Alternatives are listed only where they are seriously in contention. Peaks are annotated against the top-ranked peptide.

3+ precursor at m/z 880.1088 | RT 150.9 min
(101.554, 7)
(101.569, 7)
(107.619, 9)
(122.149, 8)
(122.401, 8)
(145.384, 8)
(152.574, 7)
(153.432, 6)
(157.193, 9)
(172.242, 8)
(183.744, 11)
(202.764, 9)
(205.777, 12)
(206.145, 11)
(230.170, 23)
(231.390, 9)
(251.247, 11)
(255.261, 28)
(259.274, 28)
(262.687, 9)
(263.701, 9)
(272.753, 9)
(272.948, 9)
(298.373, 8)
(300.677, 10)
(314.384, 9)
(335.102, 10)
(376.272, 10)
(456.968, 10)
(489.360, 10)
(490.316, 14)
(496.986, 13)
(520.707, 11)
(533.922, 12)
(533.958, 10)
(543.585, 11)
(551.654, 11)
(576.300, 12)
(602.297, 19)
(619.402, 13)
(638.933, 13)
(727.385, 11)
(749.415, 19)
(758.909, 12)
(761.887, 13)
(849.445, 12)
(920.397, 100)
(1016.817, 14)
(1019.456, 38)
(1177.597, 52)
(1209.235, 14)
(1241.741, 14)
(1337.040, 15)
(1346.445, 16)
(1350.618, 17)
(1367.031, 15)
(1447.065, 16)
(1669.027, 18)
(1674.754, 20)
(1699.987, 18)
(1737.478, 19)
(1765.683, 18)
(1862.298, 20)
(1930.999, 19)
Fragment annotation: [(376.272, "y1"), (490.316, "y2"), (749.415, "y5"), (1177.597, "y9"), (602.297, "b4"), (920.397, "b7"), (1019.456, "b8"), (230.170, "whole tag")]
Proposed peptide: (tmt)-EAGDTC(cam)GVLSEIPETTGAMNK(tmt) (fairly confident, 90%)
PTMs: a TMT 6/10/11-plex tag on the N-terminus, carbamidomethylation on C6 and a TMT 6/10/11-plex tag on K21
Elemental formula: C104[13C]8H186N26[15N]2O40S2
Monoisotopic mass: 2637.3032 Da
Precursor error: +0.5 ppm
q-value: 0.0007
Protein: Uncharacterized protein (MGAL_10B020862, A0A8B6ERS9)
Position in protein: 476-496
Organism: Mytilus galloprovincialis
Measured neutral mass: 2637.305 Da

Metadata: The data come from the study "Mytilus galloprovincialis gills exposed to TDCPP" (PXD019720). Sample from Mytilus galloprovincialis. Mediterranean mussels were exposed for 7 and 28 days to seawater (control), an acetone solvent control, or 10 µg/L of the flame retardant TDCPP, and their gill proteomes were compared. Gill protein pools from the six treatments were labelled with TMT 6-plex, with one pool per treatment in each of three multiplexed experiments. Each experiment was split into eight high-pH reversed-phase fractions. Recorded for this sample: run type: fraction series; material: gills; mixed conditions: control, solvent control (acetone) and TDCPP 10 µg/L at 7 and 28 days; extract: high pH reversed-phase peptide fraction; fraction: fraction 3. The digesting enzyme was trypsin. Measurements were performed with LTQ Orbitrap Elite as the instrument.